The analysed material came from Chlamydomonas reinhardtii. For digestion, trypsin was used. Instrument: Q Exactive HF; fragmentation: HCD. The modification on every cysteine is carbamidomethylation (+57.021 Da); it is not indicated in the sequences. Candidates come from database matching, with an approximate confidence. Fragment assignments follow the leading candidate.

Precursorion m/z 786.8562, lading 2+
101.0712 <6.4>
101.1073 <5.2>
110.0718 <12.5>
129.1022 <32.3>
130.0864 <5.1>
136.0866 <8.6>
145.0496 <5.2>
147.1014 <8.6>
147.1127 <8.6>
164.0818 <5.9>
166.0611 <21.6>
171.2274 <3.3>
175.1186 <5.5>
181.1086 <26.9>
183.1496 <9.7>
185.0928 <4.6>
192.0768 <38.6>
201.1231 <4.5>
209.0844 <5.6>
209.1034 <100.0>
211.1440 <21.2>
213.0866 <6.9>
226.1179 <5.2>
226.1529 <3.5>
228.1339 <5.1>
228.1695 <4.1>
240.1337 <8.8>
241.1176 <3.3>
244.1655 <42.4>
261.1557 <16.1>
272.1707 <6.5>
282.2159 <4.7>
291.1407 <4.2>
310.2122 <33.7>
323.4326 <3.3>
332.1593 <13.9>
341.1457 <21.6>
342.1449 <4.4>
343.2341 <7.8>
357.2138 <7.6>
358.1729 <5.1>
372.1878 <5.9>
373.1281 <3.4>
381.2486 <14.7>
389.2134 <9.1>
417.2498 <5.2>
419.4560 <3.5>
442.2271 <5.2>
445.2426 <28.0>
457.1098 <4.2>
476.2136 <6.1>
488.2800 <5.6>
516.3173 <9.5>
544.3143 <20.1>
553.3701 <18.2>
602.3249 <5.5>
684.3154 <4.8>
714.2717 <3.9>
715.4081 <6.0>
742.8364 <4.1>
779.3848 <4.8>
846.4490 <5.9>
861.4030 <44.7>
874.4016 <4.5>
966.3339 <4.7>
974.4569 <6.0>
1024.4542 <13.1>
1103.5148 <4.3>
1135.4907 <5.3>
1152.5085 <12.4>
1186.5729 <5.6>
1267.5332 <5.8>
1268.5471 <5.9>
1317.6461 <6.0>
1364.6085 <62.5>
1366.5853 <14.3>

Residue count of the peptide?
Number of residues: 13.

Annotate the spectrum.
y1: 175.12
y2: 272.17
y7: 861.40
y8: 1024.45
y9: 1152.51
y10: 1267.53
y11: 1364.61
b2: 209.10
y9-NH3: 1135.49
y12-NH3²⁺: 742.84
a2: 181.11
internal PDQ: 341.15
imm. Q: 101.07
imm. H: 110.07
y10 M+1: 1268.55

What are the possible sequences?
AHPDQYPFGQCPR
Chance of being right: 99%

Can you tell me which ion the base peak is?
The peak at m/z 209.1034 is assigned to b2, which represents the first 2 residues (AH), charge 1+.